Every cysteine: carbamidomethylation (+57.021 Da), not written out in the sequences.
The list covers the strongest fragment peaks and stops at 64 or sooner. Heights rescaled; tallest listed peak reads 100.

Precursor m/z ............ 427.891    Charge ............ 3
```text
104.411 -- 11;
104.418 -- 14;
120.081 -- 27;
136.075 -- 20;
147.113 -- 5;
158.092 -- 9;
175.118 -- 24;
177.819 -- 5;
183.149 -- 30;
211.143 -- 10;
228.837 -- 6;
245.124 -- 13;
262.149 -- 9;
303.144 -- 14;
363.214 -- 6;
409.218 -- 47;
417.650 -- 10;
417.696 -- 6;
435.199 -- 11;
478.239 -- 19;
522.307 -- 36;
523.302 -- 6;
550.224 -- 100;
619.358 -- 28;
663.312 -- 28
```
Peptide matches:
#1 YRDDIPLFSR, 99%
Modifications: none; Molecular formula: C58H88N16O17; Backbone bonds with an ion: 7 of 9; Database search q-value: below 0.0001; Protein match: Ribonuclease E (rne, A0A0H3LUC4); Residues: 257-266; Organism: Bordetella bronchiseptica
What each peak is: y1 (175.12), y2 (262.15), y3 (409.22), y4 (522.31), y5 (619.36), b3 (435.20), b4 (550.22), b5 (663.31), y1-NH3 (158.09), y2-NH3 (245.12), b2-NH3 (303.14), int(IP-CO) (183.15), int(IP) (211.14), immonium F (120.08), immonium Y (136.08)

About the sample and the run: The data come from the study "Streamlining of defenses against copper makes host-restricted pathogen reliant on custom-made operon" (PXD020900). Species sampled: Bordetella bronchiseptica. Experimental condition: material: cells; medium: Stainer-Scholte medium. The protease here was trypsin. Run on Q Exactive.